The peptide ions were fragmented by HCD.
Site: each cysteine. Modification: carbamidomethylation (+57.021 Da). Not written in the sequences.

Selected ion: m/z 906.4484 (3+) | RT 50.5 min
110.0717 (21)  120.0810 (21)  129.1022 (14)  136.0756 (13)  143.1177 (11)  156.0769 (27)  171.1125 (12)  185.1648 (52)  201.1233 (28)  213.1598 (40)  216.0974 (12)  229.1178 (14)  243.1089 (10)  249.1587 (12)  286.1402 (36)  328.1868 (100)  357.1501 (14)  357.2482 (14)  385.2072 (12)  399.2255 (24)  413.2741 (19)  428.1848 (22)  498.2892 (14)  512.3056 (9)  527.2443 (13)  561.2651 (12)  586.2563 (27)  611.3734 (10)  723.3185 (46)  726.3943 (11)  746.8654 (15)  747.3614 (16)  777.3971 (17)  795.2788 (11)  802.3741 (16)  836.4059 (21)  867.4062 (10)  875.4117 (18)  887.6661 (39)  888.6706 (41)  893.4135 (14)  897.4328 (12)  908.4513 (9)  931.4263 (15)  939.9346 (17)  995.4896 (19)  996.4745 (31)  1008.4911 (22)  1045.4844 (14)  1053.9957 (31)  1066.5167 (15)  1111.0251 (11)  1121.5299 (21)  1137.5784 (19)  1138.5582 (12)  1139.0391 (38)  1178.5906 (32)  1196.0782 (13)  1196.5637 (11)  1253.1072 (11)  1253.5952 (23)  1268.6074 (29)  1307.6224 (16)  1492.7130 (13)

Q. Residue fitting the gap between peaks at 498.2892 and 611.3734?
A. A difference of 113.0842 is observed; it matches leucine or isoleucine (L/I), residue mass 113.0841.

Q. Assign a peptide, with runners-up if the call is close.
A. LVDIGLDLEEQNAEGLTALHSAAGGSH
Conf.: 99%
Alternatives: none

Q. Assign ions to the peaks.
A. 110.07 -> Imm-H, 143.12 -> int IG-28, 156.08 -> y1, 171.11 -> int IG, 185.16 -> a2, 201.12 -> int DI-28, 213.16 -> b2, 229.12 -> int DI, 243.11 -> y2, 286.14 -> int DIG, 328.19 -> b3, 357.15 -> y4, 385.21 -> int VDIG, 399.23 -> int DIGL, 428.18 -> y5, 498.29 -> b5, 586.26 -> y7, 611.37 -> b6, 723.32 -> y8, 726.39 -> b7, 746.87 -> y16(2+), 747.36 -> y16(2+) iso1, 802.37 -> y17-17(2+), 836.41 -> y9, 875.41 -> y18(2+), 931.43 -> y19-17(2+), 939.93 -> y19(2+), 996.47 -> y20(2+), 1008.49 -> y11, 1045.48 -> y21-17(2+), 1054.00 -> y21(2+), 1139.04 -> y23(2+), 1178.59 -> y13, 1253.11 -> y25(2+), 1307.62 -> y14, 1492.71 -> y16

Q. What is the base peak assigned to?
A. m/z 328.1868 = b3; the first 3 residues (LVD), charge 1+.